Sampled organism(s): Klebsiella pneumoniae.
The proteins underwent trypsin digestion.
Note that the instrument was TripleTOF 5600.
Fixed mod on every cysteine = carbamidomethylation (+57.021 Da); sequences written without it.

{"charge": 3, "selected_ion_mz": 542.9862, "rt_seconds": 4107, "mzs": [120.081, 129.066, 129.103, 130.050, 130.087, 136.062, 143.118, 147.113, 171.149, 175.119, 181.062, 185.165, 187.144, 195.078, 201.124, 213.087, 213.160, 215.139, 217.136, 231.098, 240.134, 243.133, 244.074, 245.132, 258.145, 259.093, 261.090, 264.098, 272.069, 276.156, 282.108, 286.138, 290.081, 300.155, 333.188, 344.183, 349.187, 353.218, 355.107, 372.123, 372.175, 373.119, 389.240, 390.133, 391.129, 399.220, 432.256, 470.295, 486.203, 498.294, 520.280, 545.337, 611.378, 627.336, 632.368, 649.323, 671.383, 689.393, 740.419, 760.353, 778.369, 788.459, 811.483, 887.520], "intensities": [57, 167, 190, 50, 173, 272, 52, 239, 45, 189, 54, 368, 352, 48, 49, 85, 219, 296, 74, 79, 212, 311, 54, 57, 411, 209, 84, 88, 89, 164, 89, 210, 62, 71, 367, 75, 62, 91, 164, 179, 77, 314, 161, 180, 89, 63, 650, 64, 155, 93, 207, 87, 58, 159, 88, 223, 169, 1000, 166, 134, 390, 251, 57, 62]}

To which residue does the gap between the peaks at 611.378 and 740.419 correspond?
The gap amounts to 129.041; the matching residue is glutamate (E) at residue mass 129.043.

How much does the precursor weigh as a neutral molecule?
1625.937 Da, calculated as (m/z − 1.00728) × 3.

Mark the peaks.
y1+ at 175.119; y3+ at 333.188; y4+ at 432.256; y5+ at 545.337; y6+ at 632.368; y7+ at 689.393; y8+ at 788.459; y9+ at 887.520; b2+ at 213.160; b5+ at 498.294; b6+ at 611.378; b7+ at 740.419; y7-H2O+ at 671.383; a2+ at 185.165; a5+ at 470.295; int. GSL-H2O at 240.134; int. GSL at 258.145; int. LDG at 286.138; int. GIE at 300.155; int. LDGI at 399.220

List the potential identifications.
LVLDGIEVVGSLVGTR
Estimated probability: 0.99
Likely co-fragmented peptide: ECTLETLEEMLEK (3+, m/z 542.25): y1+ at 147.113; y2+ at 276.156; b2+ at 290.081; y3+ at 389.240; b3+ at 391.129; y4+ at 520.280; y5+ at 649.323; y6+ at 778.369